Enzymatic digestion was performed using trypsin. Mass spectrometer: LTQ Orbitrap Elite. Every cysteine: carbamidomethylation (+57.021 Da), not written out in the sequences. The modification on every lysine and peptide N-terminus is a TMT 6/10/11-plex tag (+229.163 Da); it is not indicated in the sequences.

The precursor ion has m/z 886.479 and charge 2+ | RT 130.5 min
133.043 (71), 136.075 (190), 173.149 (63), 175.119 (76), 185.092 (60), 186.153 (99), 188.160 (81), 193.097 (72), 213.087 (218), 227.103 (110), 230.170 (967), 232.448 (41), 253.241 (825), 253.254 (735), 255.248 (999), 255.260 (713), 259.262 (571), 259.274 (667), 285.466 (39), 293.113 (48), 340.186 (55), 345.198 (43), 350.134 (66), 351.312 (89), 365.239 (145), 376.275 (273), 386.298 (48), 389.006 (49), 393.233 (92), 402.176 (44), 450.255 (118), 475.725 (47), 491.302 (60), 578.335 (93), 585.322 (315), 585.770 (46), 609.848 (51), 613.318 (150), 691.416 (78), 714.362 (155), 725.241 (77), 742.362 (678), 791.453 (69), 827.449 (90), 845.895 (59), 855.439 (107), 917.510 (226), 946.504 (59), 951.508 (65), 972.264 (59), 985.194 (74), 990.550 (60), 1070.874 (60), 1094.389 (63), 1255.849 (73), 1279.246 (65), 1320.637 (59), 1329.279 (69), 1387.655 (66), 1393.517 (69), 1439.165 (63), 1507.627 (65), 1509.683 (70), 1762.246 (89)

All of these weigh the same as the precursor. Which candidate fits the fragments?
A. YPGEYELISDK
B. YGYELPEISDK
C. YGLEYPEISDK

Candidate B, YGYELPEISDK. The matched b and y ions number 6 for A, 10 for B and 8 for C.

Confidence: 99%
Marked peaks:
immonium Y 136.075
whole tag 230.170
internal ELP 340.186
internal GYE 350.134
a1 365.239
y1 376.275
b1 393.233
b2 450.255
y2 491.302
y3 578.335
a3 585.322
b3 613.318
y4 691.416
a4 714.362
b4 742.362
a5 827.449
b5 855.439
y6 917.510